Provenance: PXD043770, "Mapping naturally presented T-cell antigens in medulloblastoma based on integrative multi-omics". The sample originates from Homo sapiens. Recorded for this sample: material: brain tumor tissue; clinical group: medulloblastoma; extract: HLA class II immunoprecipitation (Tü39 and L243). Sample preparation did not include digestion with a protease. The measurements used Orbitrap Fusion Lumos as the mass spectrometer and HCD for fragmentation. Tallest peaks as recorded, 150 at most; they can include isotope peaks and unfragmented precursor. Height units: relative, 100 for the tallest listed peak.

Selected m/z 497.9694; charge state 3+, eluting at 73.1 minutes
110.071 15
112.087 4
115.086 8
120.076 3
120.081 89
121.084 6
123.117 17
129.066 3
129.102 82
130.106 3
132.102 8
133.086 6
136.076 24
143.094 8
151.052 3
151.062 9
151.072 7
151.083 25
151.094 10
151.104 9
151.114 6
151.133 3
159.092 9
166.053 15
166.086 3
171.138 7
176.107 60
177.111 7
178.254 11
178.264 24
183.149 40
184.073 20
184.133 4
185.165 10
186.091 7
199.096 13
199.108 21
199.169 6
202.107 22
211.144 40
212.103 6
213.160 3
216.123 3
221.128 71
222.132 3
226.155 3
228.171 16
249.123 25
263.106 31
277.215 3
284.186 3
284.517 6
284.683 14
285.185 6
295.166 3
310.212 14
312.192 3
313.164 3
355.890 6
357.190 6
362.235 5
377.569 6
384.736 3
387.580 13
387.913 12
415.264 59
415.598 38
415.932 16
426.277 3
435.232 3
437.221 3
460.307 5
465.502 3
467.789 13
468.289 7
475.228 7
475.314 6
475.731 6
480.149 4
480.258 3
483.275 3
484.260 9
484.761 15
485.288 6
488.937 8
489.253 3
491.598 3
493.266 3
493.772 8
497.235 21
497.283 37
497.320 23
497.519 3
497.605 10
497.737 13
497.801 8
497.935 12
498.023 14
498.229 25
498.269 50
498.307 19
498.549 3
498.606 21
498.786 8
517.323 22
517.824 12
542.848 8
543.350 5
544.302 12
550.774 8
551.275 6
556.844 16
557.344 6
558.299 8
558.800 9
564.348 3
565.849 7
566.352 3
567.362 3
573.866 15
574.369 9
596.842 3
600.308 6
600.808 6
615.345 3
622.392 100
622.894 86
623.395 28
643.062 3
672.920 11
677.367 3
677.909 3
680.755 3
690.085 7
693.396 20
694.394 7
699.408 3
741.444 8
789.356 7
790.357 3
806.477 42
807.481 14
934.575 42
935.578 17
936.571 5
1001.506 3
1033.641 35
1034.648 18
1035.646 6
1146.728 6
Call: FTPLVKLERLYL
Match probability: 0.99
PTMs: none; Calculated monoisotopic mass: 1490.8861 Da; Matched intensity: 42%; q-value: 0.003; Protein's organism: Homo sapiens
Identified fragments: y10++ = 622.392, F immonium = 120.081, y10++ iso1 = 622.894, a2+ = 221.128, y10+++ = 415.264, y6+ = 806.477, y7+ = 934.575, y10+++ iso1 = 415.598, y8+ = 1033.641, y10++ iso2 = 623.395, b2+ = 249.123, Y immonium = 136.076, y8++ = 517.323, y5+ = 693.396, y8+ iso1 = 1034.648, y7+ iso1 = 935.578, y10+++ iso2 = 415.932, y9++ = 573.866, internal PLV = 310.212, y6+ iso1 = 807.481, y7++ = 467.789, y8++ iso1 = 517.824, y11++ = 672.920, y9++ iso1 = 574.369, y1+ = 132.102, y5+ iso1 = 694.394, y7++ iso1 = 468.289, F immonium iso1 = 121.084, y9+ = 1146.728, y8+ iso2 = 1035.646, R-NH3 immonium = 112.087, y2+ = 295.166, a2+ iso1 = 222.132, internal TPL = 312.192, y4+ = 564.348